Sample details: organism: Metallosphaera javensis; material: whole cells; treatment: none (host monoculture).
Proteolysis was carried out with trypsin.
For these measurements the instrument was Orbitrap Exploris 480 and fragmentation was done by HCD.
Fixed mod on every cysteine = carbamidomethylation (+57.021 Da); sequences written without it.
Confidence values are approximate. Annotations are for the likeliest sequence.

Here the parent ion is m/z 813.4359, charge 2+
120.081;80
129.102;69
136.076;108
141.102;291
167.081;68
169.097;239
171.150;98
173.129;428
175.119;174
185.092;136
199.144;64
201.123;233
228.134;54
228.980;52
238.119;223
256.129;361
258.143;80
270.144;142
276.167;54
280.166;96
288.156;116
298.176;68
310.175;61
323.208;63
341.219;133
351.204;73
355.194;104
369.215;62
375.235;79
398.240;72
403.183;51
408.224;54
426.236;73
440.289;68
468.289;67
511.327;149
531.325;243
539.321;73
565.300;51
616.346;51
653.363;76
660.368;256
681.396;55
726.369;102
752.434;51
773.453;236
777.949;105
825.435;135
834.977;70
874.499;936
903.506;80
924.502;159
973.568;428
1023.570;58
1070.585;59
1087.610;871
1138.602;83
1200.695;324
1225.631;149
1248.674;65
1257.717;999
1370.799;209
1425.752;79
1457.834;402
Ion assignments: [(310.175, "y2"), (726.369, "y6"), (825.435, "y7"), (924.502, "y8"), (1023.570, "y9"), (1138.602, "y10"), (1225.631, "y11"), (1425.752, "y13"), (201.123, "b2"), (288.156, "b3"), (129.102, "y1-H2O"), (270.144, "b3-H2O"), (173.129, "a2"), (136.076, "imm. Y")]
Ranking:
1. SISLSDVVVSDTIYK (99%)
Formula: C72H120N16O26 | Theoretical neutral mass: 1624.8560 Da | Precursor mass error: +0.8 ppm | Matched intensity: 18% | Bonds covered: 9 of 14 | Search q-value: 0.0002 | Measured neutral mass: 1624.857 Da | Order taken from the database: S1-I2, S10-I13, Y14-K15